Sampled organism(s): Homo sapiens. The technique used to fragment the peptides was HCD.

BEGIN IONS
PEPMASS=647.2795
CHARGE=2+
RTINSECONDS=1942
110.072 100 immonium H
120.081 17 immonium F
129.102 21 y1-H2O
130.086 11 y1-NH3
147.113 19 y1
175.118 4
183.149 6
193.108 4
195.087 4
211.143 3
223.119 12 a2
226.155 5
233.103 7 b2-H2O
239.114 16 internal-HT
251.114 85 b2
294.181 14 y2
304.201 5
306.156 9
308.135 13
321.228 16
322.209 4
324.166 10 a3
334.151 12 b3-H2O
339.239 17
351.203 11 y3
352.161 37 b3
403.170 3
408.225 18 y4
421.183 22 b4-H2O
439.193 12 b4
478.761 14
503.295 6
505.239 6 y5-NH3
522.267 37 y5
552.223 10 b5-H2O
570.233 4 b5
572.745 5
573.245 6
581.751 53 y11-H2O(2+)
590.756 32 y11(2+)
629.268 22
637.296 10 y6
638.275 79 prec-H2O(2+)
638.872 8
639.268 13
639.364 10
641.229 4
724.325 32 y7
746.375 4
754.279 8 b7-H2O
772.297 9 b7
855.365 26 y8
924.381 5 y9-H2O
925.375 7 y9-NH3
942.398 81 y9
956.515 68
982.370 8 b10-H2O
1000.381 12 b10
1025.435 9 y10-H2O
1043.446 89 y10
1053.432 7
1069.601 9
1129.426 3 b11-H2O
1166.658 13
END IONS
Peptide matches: {"[Acetyl]-AHTSMSDNGGFK": "99%"}
Modifications: acetylation on the N-terminus | Formula: C53H80N16O20S | Monoisotopic mass: 1292.5456 Da | Precursor mass error: -0.9 ppm | Explained intensity: 77% | Bonds covered: 11 of 11 | Neutral mass: 1292.544 Da | Residues whose order the peaks leave open: none